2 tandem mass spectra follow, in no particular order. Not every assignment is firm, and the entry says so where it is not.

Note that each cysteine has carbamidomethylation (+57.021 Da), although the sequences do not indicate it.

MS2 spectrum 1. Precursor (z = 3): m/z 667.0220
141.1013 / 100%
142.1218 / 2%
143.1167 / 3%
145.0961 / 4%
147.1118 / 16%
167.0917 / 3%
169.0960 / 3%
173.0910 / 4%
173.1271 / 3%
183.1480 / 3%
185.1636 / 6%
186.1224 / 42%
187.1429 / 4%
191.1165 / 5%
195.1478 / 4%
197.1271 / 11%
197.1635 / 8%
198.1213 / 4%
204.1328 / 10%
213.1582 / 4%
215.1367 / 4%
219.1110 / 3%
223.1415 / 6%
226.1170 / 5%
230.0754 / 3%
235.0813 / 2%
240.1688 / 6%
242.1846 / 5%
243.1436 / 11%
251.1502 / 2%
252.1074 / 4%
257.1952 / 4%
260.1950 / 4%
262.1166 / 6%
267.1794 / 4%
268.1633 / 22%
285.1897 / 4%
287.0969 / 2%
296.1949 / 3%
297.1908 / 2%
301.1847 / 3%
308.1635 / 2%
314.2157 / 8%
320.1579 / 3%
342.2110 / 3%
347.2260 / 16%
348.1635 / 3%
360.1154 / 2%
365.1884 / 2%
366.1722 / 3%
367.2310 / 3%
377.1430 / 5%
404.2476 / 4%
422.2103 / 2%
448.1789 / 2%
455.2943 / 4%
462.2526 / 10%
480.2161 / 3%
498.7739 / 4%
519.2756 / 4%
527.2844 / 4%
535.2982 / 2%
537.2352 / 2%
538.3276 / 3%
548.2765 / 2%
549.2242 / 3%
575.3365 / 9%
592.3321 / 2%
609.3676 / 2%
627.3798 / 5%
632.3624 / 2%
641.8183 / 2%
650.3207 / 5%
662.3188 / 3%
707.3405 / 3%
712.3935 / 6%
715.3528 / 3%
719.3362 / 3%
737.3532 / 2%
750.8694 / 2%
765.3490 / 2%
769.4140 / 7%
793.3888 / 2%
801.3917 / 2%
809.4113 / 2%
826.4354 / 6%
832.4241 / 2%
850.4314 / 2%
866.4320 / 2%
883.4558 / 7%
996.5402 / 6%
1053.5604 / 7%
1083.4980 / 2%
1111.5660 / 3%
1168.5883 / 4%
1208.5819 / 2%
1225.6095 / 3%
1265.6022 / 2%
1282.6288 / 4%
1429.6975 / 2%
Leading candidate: K[Glutaryl]VITAFNDGLNHLDSLK
Confidence in the match: good
Could also be: none in contention
Monoisotopic mass: 1998.0422 Da; Order not fixed by the main ion series: K1-F6, G9-L10
Peak labels: 147.1118 (y1) | 215.1367 (a1) | 242.1846 (y2-H2O) | 260.1950 (y2) | 347.2260 (y3) | 462.2526 (y4) | 498.7739 (y9(2+)) | 575.3365 (y5) | 712.3935 (y6) | 809.4113 (y7-NH3) | 826.4354 (y7) | 996.5402 (y9) | 1111.5660 (y10) | 1208.5819 (y11-NH3) | 1225.6095 (y11)

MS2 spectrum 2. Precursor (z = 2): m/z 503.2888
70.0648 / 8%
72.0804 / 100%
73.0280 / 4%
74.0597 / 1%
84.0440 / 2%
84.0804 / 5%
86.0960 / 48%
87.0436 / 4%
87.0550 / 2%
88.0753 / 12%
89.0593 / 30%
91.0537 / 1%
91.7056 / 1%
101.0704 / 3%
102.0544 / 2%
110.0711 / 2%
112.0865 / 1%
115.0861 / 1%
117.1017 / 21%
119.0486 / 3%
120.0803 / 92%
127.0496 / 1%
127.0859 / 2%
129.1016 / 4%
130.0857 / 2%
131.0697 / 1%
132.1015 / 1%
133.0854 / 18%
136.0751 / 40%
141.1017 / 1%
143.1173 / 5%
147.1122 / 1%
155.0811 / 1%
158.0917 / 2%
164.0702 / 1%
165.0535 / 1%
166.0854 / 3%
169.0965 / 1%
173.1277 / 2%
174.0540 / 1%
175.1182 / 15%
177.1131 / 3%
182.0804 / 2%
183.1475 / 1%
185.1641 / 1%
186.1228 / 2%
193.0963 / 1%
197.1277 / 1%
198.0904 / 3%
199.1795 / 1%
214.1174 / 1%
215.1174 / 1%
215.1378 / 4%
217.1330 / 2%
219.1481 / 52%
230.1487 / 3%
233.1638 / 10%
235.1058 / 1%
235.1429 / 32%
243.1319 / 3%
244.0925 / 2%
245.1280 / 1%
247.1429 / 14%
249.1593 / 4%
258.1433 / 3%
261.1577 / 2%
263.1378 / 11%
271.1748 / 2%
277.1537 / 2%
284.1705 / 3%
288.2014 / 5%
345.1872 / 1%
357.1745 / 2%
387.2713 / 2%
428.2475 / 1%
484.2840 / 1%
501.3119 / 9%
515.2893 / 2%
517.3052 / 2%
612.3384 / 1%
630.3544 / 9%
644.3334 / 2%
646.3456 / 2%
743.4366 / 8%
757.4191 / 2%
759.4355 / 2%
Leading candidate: VYIETPKR
Confidence in the match: tentative
Could also be: none in contention
Peak labels: 70.0648 (imm. P) | 72.0804 (imm. V) | 74.0597 (imm. T) | 84.0440 (imm. E-H2O) | 84.0804 (imm. K-NH3) | 86.0960 (imm. L/I) | 102.0544 (imm. E) | 112.0865 (imm. R-NH3) | 136.0751 (imm. Y) | 158.0917 (y1-NH3) | 175.1182 (y1) | 215.1378 (int(IE-CO)) | 235.1429 (a2) | 243.1319 (int(IE)) | 245.1280 (b2-H2O) | 249.1593 (int(YI-CO)) | 263.1378 (b2) | 277.1537 (int(YI)) | 484.2840 (y4-NH3) | 501.3119 (y4) | 612.3384 (y5-H2O) | 630.3544 (y5) | 743.4366 (y6)

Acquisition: Peptides were produced with trypsin as the protease. Fragmentation method: HCD.